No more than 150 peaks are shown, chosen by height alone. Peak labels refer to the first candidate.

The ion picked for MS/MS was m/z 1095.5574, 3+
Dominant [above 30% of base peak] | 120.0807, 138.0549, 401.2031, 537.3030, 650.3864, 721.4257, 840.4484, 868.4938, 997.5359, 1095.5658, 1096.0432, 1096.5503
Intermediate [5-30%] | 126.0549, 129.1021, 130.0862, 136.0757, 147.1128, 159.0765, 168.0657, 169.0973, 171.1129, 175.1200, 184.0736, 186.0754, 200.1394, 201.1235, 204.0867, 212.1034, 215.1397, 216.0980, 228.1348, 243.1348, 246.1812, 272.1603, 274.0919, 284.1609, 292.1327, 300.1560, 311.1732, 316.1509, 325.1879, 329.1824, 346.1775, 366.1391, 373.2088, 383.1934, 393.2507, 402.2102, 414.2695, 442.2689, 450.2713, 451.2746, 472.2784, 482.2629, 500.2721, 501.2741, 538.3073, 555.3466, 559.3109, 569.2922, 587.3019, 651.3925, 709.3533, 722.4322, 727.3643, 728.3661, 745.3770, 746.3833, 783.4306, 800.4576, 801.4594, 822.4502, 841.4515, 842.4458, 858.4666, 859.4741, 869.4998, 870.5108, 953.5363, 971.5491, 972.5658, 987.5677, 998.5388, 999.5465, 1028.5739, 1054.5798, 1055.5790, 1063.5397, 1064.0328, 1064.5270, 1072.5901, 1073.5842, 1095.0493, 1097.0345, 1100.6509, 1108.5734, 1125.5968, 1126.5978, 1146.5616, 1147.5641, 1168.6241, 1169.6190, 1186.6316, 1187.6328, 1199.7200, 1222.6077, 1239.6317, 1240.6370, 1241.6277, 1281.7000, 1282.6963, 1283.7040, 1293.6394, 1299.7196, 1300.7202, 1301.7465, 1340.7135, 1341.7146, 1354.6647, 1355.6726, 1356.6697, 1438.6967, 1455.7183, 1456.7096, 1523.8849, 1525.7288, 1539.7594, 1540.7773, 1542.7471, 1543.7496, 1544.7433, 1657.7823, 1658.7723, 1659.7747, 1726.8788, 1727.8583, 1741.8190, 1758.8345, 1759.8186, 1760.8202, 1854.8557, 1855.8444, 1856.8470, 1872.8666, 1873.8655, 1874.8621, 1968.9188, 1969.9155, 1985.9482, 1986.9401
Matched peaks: 147.11 (y1), 246.18 (y2), 393.25 (y3), 450.27 (y4), 537.30 (y5), 650.39 (y6), 721.43 (y7), 868.49 (y8), 997.54 (y9), 1125.60 (y10), 1239.63 (y11), 1354.66 (y12), 1455.72 (y13), 1542.75 (y14), 1657.78 (y15), 1758.83 (y16), 1872.87 (y17), 1985.95 (y18), 159.08 (b2), 272.16 (b3), 401.20 (b4), 500.27 (b5), 587.30 (b6), 745.38 (b8), 971.55 (b10), 1072.59 (b11), 1186.63 (b12), 1299.72 (b13), 129.10 (y1-H2O), 130.09 (y1-NH3), 1108.57 (y10-NH3), 1222.61 (y11-NH3), 1438.70 (y13-NH3), 1525.73 (y14-NH3), 1854.86 (y17-H2O), 1855.84 (y17-NH3), 1968.92 (y18-NH3), 383.19 (b4-H2O), 482.26 (b5-H2O), 569.29 (b6-H2O), 727.36 (b8-H2O), 840.45 (b9-H2O), 953.54 (b10-H2O), 1054.58 (b11-H2O), 1168.62 (b12-H2O), 1281.70 (b13-H2O), 1282.70 (b13-NH3), 373.21 (a4), 472.28 (a5), 559.31 (a6), 171.11 (int(GI)), 200.14 (int(NI-CO)), 201.12 (int(IS)), 215.14 (int(TI)), 216.10 (int(TN)), 228.13 (int(NI)), 243.13 (int(IE)), 300.16 (int(GIE)), 311.17 (int(LTN-H2O)), 316.15 (int(EVS)), 329.18 (int(LTN)), 442.27 (int(ILTN)), 120.08 (imm(F)), 402.21 (b4 iso1), 451.27 (y4 iso1), 501.27 (b5 iso1), 538.31 (y5 iso1), 651.39 (y6 iso1), 722.43 (y7 iso1), 728.37 (b8-H2O iso1), 746.38 (b8 iso1), 841.45 (b9-H2O iso1), 869.50 (y8 iso1), 870.51 (y8 iso2), 998.54 (y9 iso1), 999.55 (y9 iso2), 1055.58 (b11-H2O iso1), 1073.58 (b11 iso1), 1126.60 (y10 iso1), 1169.62 (b12-H2O iso1), 1187.63 (b12 iso1), 1240.64 (y11 iso1), 1283.70 (b13-NH3 iso1), 1300.72 (b13 iso1), 1355.67 (y12 iso1), 1356.67 (y12 iso2), 1456.71 (y13 iso1), 1543.75 (y14 iso1), 1544.74 (y14 iso2), 1658.77 (y15 iso1), 1659.77 (y15 iso2), 1856.85 (y17-NH3 iso1), 1873.87 (y17 iso1), 1874.86 (y17 iso2), 1969.92 (y18-NH3 iso1), 1986.94 (y18 iso1)
Peptide call: TGIEVSGTILTNILNTDSTDNQEFAISGFVK
Probability correct: 0.99
Calculated monoisotopic mass: 3283.6460 Da | Intensity explained: 69% | Bonds covered: 27 of 30 | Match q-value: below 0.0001 | From protein: Vitellogenin domain-containing protein (apobb.1, A0A8C4GX89) | Organism: Dicentrarchus labrax | Precursor neutral mass: 3283.650 Da

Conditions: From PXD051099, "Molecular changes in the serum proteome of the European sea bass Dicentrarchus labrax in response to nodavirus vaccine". Sample organism: Dicentrarchus labrax. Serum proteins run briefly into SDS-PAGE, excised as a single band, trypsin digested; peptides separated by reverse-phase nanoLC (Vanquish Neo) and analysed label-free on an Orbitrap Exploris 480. Sample details: material: blood serum. Proteins were subjected to digestion with trypsin. What were the spectra measured on? Orbitrap Exploris 480.